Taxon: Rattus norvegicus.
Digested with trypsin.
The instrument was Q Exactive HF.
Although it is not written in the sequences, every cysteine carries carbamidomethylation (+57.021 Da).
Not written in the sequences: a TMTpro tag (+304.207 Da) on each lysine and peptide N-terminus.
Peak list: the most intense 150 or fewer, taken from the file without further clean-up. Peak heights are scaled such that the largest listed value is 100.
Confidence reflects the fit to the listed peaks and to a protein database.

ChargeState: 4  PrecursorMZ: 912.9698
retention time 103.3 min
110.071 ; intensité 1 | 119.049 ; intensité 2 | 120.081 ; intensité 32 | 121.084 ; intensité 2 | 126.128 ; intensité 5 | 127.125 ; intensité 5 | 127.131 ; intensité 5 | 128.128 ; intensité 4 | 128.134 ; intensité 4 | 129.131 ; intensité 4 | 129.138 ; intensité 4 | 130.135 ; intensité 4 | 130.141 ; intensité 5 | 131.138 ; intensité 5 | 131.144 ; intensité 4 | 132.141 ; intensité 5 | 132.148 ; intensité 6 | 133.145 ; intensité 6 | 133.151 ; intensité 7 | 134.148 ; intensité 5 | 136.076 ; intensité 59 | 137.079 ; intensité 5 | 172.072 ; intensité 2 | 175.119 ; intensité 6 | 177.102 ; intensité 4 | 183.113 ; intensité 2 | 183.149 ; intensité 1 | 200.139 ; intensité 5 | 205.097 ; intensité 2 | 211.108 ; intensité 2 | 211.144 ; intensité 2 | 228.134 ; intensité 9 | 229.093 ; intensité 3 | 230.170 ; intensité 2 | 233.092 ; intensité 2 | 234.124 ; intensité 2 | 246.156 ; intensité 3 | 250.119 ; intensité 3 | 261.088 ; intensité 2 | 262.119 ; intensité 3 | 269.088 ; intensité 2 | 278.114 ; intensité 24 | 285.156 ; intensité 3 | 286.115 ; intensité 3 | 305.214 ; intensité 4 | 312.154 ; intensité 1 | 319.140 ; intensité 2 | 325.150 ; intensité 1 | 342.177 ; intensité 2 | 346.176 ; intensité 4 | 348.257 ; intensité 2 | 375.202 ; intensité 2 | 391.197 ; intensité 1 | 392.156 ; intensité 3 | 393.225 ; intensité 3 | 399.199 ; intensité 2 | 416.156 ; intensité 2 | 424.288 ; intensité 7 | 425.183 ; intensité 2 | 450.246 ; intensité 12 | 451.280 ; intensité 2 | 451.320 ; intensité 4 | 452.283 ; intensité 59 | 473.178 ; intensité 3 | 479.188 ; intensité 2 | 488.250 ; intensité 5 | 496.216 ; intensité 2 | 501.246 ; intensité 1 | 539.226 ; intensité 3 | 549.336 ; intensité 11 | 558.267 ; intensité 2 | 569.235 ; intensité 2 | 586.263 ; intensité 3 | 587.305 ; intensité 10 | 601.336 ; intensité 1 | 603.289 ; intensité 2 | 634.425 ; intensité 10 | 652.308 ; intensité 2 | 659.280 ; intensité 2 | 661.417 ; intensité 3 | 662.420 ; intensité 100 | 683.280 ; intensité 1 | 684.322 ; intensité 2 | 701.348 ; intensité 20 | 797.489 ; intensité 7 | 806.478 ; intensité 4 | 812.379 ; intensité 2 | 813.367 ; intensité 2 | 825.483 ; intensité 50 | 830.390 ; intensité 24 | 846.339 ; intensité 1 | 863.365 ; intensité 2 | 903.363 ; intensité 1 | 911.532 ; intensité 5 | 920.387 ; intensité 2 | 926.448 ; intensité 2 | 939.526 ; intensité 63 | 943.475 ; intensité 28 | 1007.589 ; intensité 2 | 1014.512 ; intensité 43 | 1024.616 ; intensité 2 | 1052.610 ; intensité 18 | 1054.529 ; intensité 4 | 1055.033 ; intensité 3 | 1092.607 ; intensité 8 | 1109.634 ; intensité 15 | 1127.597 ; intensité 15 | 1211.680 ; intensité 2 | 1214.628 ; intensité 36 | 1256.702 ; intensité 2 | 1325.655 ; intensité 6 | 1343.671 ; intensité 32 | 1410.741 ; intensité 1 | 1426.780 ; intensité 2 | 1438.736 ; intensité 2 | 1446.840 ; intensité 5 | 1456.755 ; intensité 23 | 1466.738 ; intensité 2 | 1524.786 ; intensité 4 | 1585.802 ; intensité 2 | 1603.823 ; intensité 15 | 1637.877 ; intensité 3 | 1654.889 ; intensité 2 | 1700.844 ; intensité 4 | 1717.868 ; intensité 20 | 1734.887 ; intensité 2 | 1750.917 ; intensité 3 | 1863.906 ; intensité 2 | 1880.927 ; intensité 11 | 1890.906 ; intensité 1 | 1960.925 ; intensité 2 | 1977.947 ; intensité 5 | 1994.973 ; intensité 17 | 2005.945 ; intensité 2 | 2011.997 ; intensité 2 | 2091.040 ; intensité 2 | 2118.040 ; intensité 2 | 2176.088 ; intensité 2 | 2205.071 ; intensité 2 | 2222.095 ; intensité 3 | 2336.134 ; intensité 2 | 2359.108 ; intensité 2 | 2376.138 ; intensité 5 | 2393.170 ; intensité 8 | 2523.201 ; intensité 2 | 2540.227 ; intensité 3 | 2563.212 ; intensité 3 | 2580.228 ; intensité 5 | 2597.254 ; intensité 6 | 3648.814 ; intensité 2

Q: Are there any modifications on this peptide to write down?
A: No, nothing to report.

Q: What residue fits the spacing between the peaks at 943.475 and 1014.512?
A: They sit 71.037 apart, and that matches alanine (A) (residue mass 71.037).

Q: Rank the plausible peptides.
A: FPLYNLGFGNNLNYNFLESLALENHGFAR [99%]

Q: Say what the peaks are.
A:
662.420 → b3+
939.526 → b5+
136.076 → imm(Y)
452.283 → b1+
825.483 → b4+
1014.512 → y9+
1214.628 → y11+
1343.671 → y12+
120.081 → imm(F)
943.475 → y8+
830.390 → y7+
278.114 → YN internal
1456.755 → y13+
1717.868 → y15+
701.348 → y6+
1052.610 → b6+
1994.973 → y17+
1603.823 → y14+
1127.597 → y10+
1109.634 → b7+
450.246 → y4+
1880.927 → y16+
549.336 → b2+
587.305 → y5+
634.425 → a3+
228.134 → NL internal
2393.170 → y21+
1092.607 → b7-NH3+
133.151 → reporter
797.489 → a4+
424.288 → a1+
1325.655 → y12-H2O+
133.145 → reporter
132.148 → reporter
2597.254 → y23+
175.119 → y1+
127.131 → reporter
2376.138 → y21-NH3+
200.139 → NL-CO internal
488.250 → PLYN internal
2580.228 → y23-NH3+
126.128 → reporter
131.138 → reporter
134.148 → reporter
127.125 → reporter
1977.947 → y17-NH3+
132.141 → reporter
911.532 → a5+
130.141 → reporter
137.079 → imm(Y) isotope
129.131 → reporter
1054.529 → y18++
131.144 → reporter
128.128 → reporter
1524.786 → b11-NH3+
1700.844 → y15-NH3+
177.102 → GF-CO internal
129.138 → reporter
130.135 → reporter
128.134 → reporter
305.214 → whole tag
250.119 → YN-CO internal
262.119 → NF internal
2222.095 → y19+
1055.033 → y18++ isotope
1637.877 → b12-NH3+
285.156 → NLG internal
392.156 → NYN internal
539.226 → NYNF internal
286.115 → GNN internal
229.093 → NN internal
246.156 → y2+
1750.917 → b13-H2O+
2540.227 → y22+
393.225 → y3+
425.183 → YNF internal
342.177 → NNL internal
121.084 → imm(F) isotope
1024.616 → a6+
1256.702 → b8+
205.097 → GF internal
375.202 → NFL internal
172.072 → GN internal
2336.134 → y20+
1438.736 → y13-H2O+
2091.040 → y18-NH3+
684.322 → y6-NH3+
399.199 → GNNL internal
926.448 → y8-NH3+
234.124 → NF-CO internal
2523.201 → y22-NH3+
813.367 → y7-NH3+
211.144 → PL internal
1863.906 → y16-NH3+
2176.088 → b16-NH3+
2205.071 → y19-NH3+
1585.802 → y14-H2O+
812.379 → y7-H2O+
319.140 → FGN internal
1654.889 → b12+
601.336 → PLYNL internal
391.197 → LYN internal
110.071 → imm(H)
1410.741 → b10-NH3+
183.149 → PL-CO internal

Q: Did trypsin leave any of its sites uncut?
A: Missed cleavages: none.

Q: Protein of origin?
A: Inter-alpha-trypsin inhibitor heavy chain H3 (Itih3, Q63416), residues 420 to 448.